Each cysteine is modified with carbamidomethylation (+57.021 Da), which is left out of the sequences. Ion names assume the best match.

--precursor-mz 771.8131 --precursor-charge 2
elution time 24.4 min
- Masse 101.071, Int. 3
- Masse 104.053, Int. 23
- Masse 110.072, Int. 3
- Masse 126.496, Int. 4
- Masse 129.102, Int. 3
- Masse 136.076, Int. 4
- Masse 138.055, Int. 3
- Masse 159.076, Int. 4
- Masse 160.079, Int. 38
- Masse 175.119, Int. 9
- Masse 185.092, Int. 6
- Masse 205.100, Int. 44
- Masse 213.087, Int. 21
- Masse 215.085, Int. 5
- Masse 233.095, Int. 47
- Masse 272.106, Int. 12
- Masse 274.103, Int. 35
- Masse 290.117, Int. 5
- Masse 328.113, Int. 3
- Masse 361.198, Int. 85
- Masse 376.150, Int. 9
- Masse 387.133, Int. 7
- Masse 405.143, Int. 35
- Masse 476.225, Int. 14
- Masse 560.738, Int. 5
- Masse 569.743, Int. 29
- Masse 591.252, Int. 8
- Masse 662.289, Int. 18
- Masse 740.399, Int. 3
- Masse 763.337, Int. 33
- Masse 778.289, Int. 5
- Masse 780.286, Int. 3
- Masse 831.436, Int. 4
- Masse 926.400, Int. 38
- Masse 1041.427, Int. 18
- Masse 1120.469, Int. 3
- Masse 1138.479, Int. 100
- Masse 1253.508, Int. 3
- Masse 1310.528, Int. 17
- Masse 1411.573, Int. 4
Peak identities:
| m/z | ion |
|---|---|
| 1138.479 | y9 |
| 361.198 | y2 |
| 233.095 | b2 |
| 205.100 | a2 |
| 926.400 | y7 |
| 405.143 | b4 |
| 274.103 | internal TGD |
| 763.337 | y6 |
| 569.743 | y9^2+ |
| 104.053 | Imm-M |
| 213.087 | internal DP |
| 662.289 | y5 |
| 1041.427 | y8 |
| 1310.528 | y11 |
| 476.225 | y3 |
| 272.106 | b3-18 |
| 376.150 | internal PDY |
| 175.119 | y1 |
| 591.252 | y4 |
| 387.133 | b4-18 |
| 185.092 | internal DP-28 |
| 560.738 | y9-18^2+ |
| 215.085 | b2-18 |
| 290.117 | b3 |
| 136.076 | Imm-Y |
| 1411.573 | y12 |
| 159.076 | internal TG |
| 780.286 | b7 |
| 1253.508 | y10 |
| 1120.469 | y9-18 |
| 328.113 | internal DPD |
Potential peptides:
#1 MTGDPDYTADDWR, probability 99%
Mods: none | Formula: C65H91N17O25S | Calculated mass: 1541.6093 Da | Matched intensity: 91% | Neutral mass: 1541.612 Da | Order not shown by the fragments: none

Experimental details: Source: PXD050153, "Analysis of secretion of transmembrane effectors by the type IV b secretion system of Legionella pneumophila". The origin of the sample is Legionella pneumophila. Cleaved with trypsin. Measured on Q Exactive (HCD).